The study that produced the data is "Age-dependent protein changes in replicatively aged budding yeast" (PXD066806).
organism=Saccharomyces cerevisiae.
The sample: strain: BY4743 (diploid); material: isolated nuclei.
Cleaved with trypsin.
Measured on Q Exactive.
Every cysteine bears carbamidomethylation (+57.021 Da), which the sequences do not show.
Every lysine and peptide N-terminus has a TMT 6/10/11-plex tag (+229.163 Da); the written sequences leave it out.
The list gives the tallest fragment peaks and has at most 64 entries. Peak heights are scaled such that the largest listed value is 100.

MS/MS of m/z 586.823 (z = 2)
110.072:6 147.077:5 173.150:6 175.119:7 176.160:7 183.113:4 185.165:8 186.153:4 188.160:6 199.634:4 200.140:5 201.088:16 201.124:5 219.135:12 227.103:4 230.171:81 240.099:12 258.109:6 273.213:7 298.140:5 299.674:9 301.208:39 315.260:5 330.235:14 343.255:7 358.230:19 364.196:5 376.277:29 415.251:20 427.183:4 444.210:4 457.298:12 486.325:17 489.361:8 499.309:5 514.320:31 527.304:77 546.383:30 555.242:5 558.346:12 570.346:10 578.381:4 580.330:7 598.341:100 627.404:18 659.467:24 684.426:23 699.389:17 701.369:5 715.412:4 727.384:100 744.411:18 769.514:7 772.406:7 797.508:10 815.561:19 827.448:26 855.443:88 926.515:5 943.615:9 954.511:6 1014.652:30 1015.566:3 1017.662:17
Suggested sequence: APEAEQVLS 99%
Formula: C48[13C]4H86N11[15N]O18
Theoretical neutral mass: 1171.6288 Da
Bonds covered: 6 of 8
Peptide ends: one end was not made by the enzyme
Residues whose order the peaks leave open: P2-E3, L8-S9
What each peak is: y2+ = 219.135 | b1+ = 301.208 | b3+ = 527.304 | b4+ = 598.341 | b5+ = 727.384 | b6+ = 855.443 | b7+ = 954.511 | y2-H2O+ = 201.124 | b4-H2O+ = 580.330 | a1+ = 273.213 | a3+ = 499.309 | a4+ = 570.346 | a5+ = 699.389 | a6+ = 827.448 | a7+ = 926.515 | internal-PEA = 298.140 | internal-PEAE = 427.183 | internal-PEAEQ = 555.242 | tag ion = 230.171